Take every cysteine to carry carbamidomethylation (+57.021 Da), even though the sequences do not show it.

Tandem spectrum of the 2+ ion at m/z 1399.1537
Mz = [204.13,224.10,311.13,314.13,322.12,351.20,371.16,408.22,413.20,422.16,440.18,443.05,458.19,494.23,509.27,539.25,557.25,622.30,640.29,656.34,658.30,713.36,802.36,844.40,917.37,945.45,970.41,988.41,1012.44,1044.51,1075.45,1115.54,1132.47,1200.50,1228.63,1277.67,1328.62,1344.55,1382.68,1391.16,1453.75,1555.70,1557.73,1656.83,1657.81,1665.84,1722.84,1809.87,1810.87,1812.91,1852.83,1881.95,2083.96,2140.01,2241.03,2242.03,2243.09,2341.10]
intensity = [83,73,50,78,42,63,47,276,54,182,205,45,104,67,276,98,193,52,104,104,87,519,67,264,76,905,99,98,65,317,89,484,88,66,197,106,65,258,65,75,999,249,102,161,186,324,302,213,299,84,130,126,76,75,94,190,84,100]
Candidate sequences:
1. SGPSEVTGSDASGPDPQLAVTMGFTGFGK: 0.99
Monoisotopic mass: 2796.2912 Da
Precursor mass error: +0.6 ppm
Intensity explained: 80%
Bond coverage: 20 of 28
Organism: Homo sapiens
Measured neutral mass: 2796.293 Da
Residues the ladder does not order: S1-E5, G8-S9, P14-D15, P16-Q17, G28-K29
Assignments: y2+ at 204.13, b3-H2O+ at 224.10, b4-H2O+ at 311.13, internal-PSE at 314.13, y3+ at 351.20, y4+ at 408.22, internal-PSEV at 413.20, b5-H2O+ at 440.18, b5+ at 458.19, y5+ at 509.27, b6-H2O+ at 539.25, b6+ at 557.25, b7-H2O+ at 640.29, y6+ at 656.34, b7+ at 658.30, y7+ at 713.36, b9+ at 802.36, y8+ at 844.40, b10+ at 917.37, y9+ at 945.45, b11-H2O+ at 970.41, b11+ at 988.41, y10+ at 1044.51, b12+ at 1075.45, y11+ at 1115.54, b13+ at 1132.47, y12+ at 1228.63, b15+ at 1344.55, y14+ at 1453.75, y16+ at 1665.84, y17+ at 1722.84, y18+ at 1809.87, y18+ iso1 at 1810.87, b20+ at 1852.83, y22+ at 2140.01, y23+ at 2241.03, y23+ iso1 at 2242.03

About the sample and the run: The sample originates from Homo sapiens. Sample conditions: strain: K562; treatment: none (nuclear proteome); extract: nuclear extract, FASP digest; method: label-free, SAX fractionation; fraction: SAX pH 3. The peptides result from digestion with trypsin. Frag. method: HCD.